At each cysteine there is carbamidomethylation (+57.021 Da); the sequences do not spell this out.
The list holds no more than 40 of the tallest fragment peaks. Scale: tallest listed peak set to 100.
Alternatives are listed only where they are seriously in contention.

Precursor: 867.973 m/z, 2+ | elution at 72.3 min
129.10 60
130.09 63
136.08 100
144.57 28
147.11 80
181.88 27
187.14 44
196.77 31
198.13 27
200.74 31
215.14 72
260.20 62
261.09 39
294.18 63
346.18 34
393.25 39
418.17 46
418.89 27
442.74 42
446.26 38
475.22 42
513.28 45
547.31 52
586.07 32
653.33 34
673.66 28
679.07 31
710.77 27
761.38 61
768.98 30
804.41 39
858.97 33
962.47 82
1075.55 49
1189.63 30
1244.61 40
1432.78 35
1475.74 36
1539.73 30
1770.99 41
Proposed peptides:
* IRQDYASGALLTGELK (prob. 0.90)
Modified residues: none | Molecular formula: C76H127N21O25 | Theoretical neutral mass: 1733.9312 Da | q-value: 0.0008 | From protein: Tryptophan--tRNA ligase, cytoplasmic (wars1, A0A8C4DBT9) | Position in protein: 422-437 | Taxon: Dicentrarchus labrax | Measured neutral mass: 1733.931 Da
Fragment assignments: 129.10 = y1-H2O; 130.09 = y1-NH3; 136.08 = imm Y; 147.11 = y1; 260.20 = y2; 446.26 = y4; 513.28 = b4; 547.31 = y5; 858.97 = precursor-H2O²⁺; 962.47 = b9; 1075.55 = b10; 1475.74 = b14

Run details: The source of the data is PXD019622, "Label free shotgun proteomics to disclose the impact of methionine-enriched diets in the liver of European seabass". In terms of species, the sample is from Dicentrarchus labrax. Experimental condition: material: liver; time: 85 days of feeding. Cleavage enzyme: trypsin. Note that the instrument was Q Exactive.